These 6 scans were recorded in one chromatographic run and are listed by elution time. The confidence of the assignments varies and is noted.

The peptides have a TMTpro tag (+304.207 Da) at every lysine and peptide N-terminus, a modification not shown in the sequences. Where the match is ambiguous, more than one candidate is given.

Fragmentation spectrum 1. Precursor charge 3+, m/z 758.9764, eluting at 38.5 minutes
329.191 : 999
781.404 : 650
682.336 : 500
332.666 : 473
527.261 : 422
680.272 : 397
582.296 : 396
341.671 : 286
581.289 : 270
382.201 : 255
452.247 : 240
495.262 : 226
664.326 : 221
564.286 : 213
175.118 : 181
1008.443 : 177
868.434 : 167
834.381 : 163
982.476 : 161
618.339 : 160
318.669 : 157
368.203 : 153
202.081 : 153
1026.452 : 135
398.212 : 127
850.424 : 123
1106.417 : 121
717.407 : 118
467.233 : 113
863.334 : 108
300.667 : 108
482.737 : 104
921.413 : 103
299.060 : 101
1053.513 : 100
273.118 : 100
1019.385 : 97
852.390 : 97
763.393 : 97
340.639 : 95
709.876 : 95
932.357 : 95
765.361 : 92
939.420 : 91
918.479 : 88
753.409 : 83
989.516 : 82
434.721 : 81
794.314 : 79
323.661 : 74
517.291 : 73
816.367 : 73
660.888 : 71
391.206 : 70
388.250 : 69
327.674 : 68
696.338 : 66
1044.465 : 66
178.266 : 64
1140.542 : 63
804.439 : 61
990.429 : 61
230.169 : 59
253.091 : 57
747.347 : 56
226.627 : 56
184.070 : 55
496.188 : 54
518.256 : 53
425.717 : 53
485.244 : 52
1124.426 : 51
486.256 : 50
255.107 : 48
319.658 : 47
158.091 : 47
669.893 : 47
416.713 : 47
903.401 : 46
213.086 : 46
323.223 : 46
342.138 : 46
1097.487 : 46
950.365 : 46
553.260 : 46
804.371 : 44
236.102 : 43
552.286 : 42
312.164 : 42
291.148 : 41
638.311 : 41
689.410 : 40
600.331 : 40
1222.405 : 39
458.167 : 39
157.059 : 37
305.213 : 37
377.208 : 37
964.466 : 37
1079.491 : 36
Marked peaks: 158.091 -> y1-NH3, 175.118 -> y1, 184.070 -> int SN-H2O, 202.081 -> int SN, 255.107 -> int SNA-H2O, 273.118 -> int SNA, 305.213 -> whole tag, 312.164 -> y3-NH3, 329.191 -> y3, 340.639 -> y6²⁺, 398.212 -> y4-H3PO4, 452.247 -> b1, 485.244 -> y5-H3PO4, 496.188 -> y4, 517.291 -> b2-CH4SO, 581.289 -> b2, 582.296 -> y6-H3PO4, 618.339 -> b3-CH4SO, 664.326 -> b3-H2O, 680.272 -> y6, 682.336 -> b3, 696.338 -> y7-H3PO4, 717.407 -> b4-CH4SO, 753.409 -> a4, 763.393 -> b4-H2O, 781.404 -> b4, 794.314 -> y7, 804.439 -> b5-CH4SO, 850.424 -> b5-H2O, 863.334 -> y8-H3PO4, 868.434 -> b5, 918.479 -> b6-CH4SO, 950.365 -> y9-H3PO4, 964.466 -> b6-H2O, 982.476 -> b6, 989.516 -> b7-CH4SO, 1053.513 -> b7, 1124.426 -> y11-H3PO4, 1140.542 -> b8, 1222.405 -> y11
Putative peptide: M[Oxidation]ETVSNASSSS[Phospho]NPSS[Phospho]PGR 85%; M[Oxidation]ETVSNASSS[Phospho]SNPSS[Phospho]PGR 10%
Modified residues: oxidation on M1, phosphorylation on S11 and phosphorylation on S15; Precursor error: -5.4 ppm; Share of listed intensity explained: 53%

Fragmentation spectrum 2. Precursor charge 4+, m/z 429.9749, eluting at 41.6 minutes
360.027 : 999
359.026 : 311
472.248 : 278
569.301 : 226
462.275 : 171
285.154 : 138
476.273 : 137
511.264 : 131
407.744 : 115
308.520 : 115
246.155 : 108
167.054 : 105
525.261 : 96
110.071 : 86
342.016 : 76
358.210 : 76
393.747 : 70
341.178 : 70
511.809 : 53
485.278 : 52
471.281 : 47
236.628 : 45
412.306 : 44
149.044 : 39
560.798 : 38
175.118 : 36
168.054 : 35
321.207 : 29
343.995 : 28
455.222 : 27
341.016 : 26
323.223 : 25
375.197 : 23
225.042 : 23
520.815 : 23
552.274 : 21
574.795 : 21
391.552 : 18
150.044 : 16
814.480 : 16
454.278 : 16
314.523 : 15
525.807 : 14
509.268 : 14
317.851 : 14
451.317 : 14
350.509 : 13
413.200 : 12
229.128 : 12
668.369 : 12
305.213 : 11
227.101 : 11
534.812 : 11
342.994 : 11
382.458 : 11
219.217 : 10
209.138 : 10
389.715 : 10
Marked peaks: 110.071 -> imm H, 175.118 -> y1, 229.128 -> y2-NH3, 236.628 -> y4²⁺, 246.155 -> y2, 285.154 -> y5²⁺, 305.213 -> whole tag, 350.509 -> b6³⁺, 358.210 -> b4-H3PO4²⁺, 375.197 -> y3, 407.744 -> b5-H3PO4²⁺, 455.222 -> y4-NH3, 472.248 -> y4, 476.273 -> b6-H3PO4²⁺, 525.261 -> b6²⁺, 525.807 -> b7-H3PO4²⁺, 552.274 -> y5-NH3, 569.301 -> y5, 574.795 -> b7²⁺, 668.369 -> y6, 814.480 -> b5-H3PO4
Putative peptide: NRAS[Phospho]VHVPPEAR 95%
Modified residues: phosphorylation on S4; Precursor error: -5.1 ppm; Share of listed intensity explained: 36%

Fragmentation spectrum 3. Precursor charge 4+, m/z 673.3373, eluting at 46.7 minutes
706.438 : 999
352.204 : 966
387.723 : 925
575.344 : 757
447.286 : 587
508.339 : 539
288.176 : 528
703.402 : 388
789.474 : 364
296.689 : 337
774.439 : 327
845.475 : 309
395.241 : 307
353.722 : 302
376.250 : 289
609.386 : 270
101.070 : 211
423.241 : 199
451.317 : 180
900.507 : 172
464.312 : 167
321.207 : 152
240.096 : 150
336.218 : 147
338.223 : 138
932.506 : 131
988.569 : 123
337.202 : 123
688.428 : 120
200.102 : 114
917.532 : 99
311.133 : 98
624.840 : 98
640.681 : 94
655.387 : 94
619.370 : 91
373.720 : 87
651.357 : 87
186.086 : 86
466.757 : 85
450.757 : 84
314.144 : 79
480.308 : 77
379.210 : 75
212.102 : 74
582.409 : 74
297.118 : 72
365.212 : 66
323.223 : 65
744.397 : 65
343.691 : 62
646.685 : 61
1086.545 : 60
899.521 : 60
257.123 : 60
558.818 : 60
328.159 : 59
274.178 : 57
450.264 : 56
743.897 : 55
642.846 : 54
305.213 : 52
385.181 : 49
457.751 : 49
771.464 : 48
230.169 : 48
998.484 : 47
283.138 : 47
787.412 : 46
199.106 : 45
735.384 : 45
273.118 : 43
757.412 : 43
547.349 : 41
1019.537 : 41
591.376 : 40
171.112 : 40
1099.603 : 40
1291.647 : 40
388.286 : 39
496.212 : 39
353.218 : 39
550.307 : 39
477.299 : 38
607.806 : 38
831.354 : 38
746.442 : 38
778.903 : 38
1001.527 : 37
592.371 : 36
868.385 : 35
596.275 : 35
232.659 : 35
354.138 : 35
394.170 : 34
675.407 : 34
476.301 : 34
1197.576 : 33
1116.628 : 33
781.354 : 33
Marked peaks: 101.070 -> imm Q, 171.112 -> int PT-CO, 186.086 -> int GQ, 199.106 -> int PT, 200.102 -> int AQ, 257.123 -> int QQ, 273.118 -> int SGQ, 305.213 -> whole tag, 314.144 -> int QGQ, 328.159 -> int AQQ, 353.722 -> y4²⁺, 376.250 -> b1, 385.181 -> int GQQA, 395.241 -> y5-H3PO4²⁺, 447.286 -> b2, 451.317 -> y1, 508.339 -> y2, 547.349 -> a3, 558.818 -> y8-H3PO4²⁺, 575.344 -> b3, 591.376 -> y3-H2O, 607.806 -> y8²⁺, 609.386 -> y3, 651.357 -> y10-H3PO4²⁺, 675.407 -> a4, 688.428 -> y4-H2O, 703.402 -> b4, 706.438 -> y4, 743.897 -> y12-H3PO4²⁺, 744.397 -> y12-H3PO4²⁺ M+1, 746.442 -> a5, 757.412 -> b5-NH3, 774.439 -> b5, 787.412 -> y13-H3PO4²⁺, 789.474 -> y5-H3PO4, 845.475 -> b6, 917.532 -> y6-H3PO4, 932.506 -> b7, 988.569 -> y7-H3PO4, 998.484 -> y6-NH3, 1001.527 -> b8-H2O, 1019.537 -> b8, 1086.545 -> y7, 1116.628 -> y8-H3PO4, 1197.576 -> y8-NH3, 1291.647 -> b11
Putative peptide: AAQQAASSSGQGQQAQT[Phospho]PTGK 99%
Modified residues: phosphorylation on T17; Precursor error: -4.3 ppm; Share of listed intensity explained: 55%

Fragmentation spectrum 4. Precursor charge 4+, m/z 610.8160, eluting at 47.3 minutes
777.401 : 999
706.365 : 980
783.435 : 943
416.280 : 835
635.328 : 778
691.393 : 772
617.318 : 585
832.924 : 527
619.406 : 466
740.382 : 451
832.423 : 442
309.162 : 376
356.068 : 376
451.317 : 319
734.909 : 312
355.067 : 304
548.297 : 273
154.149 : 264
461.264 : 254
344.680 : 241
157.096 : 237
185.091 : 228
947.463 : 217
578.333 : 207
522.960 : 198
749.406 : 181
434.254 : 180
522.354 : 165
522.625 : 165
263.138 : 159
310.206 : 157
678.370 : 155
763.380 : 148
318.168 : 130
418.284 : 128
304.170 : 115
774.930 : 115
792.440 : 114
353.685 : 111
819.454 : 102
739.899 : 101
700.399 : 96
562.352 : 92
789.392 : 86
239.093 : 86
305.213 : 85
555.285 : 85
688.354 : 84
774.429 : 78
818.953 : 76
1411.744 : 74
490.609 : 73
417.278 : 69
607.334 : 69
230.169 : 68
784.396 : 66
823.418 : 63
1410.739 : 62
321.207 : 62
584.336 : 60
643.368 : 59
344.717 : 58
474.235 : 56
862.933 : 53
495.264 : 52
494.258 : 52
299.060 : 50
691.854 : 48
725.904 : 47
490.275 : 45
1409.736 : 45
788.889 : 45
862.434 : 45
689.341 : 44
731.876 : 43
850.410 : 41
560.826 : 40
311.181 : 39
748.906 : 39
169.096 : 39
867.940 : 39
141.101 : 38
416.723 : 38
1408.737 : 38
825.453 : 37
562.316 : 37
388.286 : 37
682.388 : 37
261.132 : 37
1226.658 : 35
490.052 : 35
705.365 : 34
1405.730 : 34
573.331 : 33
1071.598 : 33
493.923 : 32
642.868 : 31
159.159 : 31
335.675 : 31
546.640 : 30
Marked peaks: 141.101 -> int AP-CO, 157.096 -> int PS-CO, 169.096 -> int AP, 185.091 -> int PS, 305.213 -> whole tag, 310.206 -> y3²⁺, 311.181 -> int PGR, 344.717 -> y4-H3PO4²⁺, 434.254 -> b1, 451.317 -> y1, 493.923 -> y11³⁺, 494.258 -> y11³⁺ M+1, 495.264 -> int PSPGR, 522.354 -> y2, 548.297 -> b2, 555.285 -> y13³⁺, 607.334 -> a3, 617.318 -> b3-H2O, 619.406 -> y3, 635.328 -> b3, 642.868 -> y10-H3PO4²⁺, 678.370 -> a4, 688.354 -> b4-H2O, 689.341 -> b4-NH3, 691.393 -> y11-H3PO4²⁺, 691.854 -> y10²⁺, 706.365 -> b4, 734.909 -> y12-H3PO4²⁺, 740.382 -> y11²⁺, 749.406 -> a5, 777.401 -> b5, 783.435 -> y13-H3PO4²⁺, 818.953 -> y14-H3PO4²⁺, 819.454 -> y14-H3PO4²⁺ M+1, 823.418 -> y13-H2O²⁺, 832.423 -> y13²⁺, 832.924 -> y13²⁺ M+1, 862.434 -> b15-H3PO4²⁺, 862.933 -> b15-H3PO4²⁺ M+1, 867.940 -> y14²⁺, 1071.598 -> y8-H3PO4
Putative peptide: ENSAAPSPGRPQSAS[Phospho]PAK 90%; ENSAAPSPGRPQS[Phospho]ASPAK 5%
Modified residues: phosphorylation on S15; Precursor error: -2.3 ppm; Share of listed intensity explained: 61%

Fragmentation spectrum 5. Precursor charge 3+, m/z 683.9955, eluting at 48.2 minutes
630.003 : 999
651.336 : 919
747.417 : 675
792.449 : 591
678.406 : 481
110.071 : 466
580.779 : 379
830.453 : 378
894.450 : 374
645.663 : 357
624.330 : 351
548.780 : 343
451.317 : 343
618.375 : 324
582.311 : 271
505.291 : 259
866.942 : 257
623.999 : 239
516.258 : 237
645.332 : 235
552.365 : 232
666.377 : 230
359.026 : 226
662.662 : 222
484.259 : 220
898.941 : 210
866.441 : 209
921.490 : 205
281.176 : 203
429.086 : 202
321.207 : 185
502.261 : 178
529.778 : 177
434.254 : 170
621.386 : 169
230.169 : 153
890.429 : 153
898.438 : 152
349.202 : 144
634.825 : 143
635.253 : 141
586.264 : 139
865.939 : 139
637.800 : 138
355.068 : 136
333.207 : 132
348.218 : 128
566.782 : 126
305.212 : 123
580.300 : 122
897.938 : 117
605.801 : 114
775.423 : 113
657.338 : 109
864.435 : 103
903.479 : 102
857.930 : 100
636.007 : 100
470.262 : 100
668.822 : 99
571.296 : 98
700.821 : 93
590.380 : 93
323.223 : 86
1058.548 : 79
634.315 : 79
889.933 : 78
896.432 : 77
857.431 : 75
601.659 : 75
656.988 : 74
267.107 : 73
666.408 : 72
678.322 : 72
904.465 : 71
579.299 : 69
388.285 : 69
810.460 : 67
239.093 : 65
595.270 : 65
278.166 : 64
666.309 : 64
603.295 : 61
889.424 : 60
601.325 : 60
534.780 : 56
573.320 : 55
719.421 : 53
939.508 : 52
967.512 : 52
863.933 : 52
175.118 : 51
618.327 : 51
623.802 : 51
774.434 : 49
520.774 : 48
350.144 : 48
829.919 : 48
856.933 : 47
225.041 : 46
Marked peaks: 110.071 -> imm H, 305.212 -> whole tag, 434.254 -> b1, 451.317 -> y1, 505.291 -> b2, 516.258 -> b6²⁺, 529.778 -> y7-H3PO4²⁺, 552.365 -> y2, 580.779 -> b7²⁺, 590.380 -> a3, 603.295 -> y8-H3PO4²⁺, 618.375 -> b3, 621.386 -> y3-H3PO4, 637.800 -> b8²⁺, 651.336 -> precursor-H3PO4³⁺, 662.662 -> precursor-CH4SO³⁺, 666.309 -> b9²⁺, 678.322 -> precursor-NH3³⁺, 678.406 -> y4-H3PO4, 700.821 -> b10-H3PO4²⁺, 719.421 -> a4, 747.417 -> b4, 792.449 -> y5-H3PO4, 830.453 -> b5-CH4SO, 890.429 -> y5, 894.450 -> b5, 921.490 -> y6-H3PO4, 967.512 -> b6-CH4SO, 1058.548 -> y7-H3PO4
Putative peptide: EAIEM[Oxidation]HENGS[Phospho]TK 98%
Modified residues: oxidation on M5 and phosphorylation on S10; Precursor error: -4.3 ppm; Share of listed intensity explained: 44%

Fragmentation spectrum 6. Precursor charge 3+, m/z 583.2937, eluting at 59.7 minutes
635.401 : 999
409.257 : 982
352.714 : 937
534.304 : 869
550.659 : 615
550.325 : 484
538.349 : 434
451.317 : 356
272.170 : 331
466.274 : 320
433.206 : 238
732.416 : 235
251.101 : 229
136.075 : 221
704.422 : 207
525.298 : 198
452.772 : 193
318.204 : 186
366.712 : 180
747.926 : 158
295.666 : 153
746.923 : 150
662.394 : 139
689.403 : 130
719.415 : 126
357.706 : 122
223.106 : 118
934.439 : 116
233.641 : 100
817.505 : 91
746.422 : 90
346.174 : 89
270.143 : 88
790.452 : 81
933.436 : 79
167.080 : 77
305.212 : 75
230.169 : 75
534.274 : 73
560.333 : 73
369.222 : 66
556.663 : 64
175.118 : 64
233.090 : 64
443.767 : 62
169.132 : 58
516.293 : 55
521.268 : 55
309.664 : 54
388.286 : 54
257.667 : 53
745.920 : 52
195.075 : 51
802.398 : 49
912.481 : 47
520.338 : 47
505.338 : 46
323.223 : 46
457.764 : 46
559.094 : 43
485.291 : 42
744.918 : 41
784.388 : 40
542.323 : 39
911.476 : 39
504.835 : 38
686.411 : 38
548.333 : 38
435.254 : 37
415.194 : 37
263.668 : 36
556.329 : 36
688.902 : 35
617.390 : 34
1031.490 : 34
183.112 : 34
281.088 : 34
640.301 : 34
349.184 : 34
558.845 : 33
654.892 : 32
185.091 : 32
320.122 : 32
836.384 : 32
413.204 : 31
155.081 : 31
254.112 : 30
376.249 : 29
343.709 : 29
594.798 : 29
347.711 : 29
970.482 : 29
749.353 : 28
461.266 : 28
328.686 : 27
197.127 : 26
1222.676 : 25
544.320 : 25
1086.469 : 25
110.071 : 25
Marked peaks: 175.118 -> y1, 233.641 -> y4²⁺, 272.170 -> y2, 305.212 -> whole tag, 369.222 -> y3, 461.266 -> b2-H3PO4, 466.274 -> y4, 560.333 -> b3-H3PO4, 640.301 -> b3-H2O, 662.394 -> y6, 719.415 -> y7, 790.452 -> y8, 1086.469 -> b8
Putative peptide: SS[Phospho]VNGEAGPVPPPR 55%; S[Phospho]SVNGEAGPVPPPR 25%

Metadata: Phosphoproteomics runs (pSer/pThr/pTyr) of TMT-labelled multiplexed samples, acquired in several TMT batches, each fractionated before LC-MS. The sample: fraction: 5. Protein digestion was performed with trypsin. The peptide ions were fragmented by HCD.